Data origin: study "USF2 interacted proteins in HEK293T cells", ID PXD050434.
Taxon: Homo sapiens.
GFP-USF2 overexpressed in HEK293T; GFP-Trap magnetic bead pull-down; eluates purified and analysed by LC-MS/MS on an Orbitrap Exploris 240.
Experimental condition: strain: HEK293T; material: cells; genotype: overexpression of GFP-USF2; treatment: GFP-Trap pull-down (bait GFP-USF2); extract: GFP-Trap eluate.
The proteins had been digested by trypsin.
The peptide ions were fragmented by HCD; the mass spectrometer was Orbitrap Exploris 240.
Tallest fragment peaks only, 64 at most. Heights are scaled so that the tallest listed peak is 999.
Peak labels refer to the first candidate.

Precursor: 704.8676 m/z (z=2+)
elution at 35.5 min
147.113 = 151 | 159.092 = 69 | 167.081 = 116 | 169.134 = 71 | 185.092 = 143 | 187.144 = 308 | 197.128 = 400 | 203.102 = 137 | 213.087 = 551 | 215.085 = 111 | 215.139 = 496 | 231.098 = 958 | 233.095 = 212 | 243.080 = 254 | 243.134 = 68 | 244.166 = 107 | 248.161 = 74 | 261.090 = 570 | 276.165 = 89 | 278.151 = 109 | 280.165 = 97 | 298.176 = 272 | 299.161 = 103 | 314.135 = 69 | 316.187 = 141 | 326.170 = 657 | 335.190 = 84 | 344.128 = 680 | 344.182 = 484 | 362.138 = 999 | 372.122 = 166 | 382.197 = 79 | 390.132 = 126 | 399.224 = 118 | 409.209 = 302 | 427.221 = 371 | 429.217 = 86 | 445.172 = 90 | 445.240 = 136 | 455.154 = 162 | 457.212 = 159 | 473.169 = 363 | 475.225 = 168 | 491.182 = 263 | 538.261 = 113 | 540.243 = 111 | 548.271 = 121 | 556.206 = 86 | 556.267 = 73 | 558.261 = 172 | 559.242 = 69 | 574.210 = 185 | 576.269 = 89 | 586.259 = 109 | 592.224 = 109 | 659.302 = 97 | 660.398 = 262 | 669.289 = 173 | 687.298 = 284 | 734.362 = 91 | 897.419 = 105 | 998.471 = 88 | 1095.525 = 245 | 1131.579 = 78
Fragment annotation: none
Peptide: unknown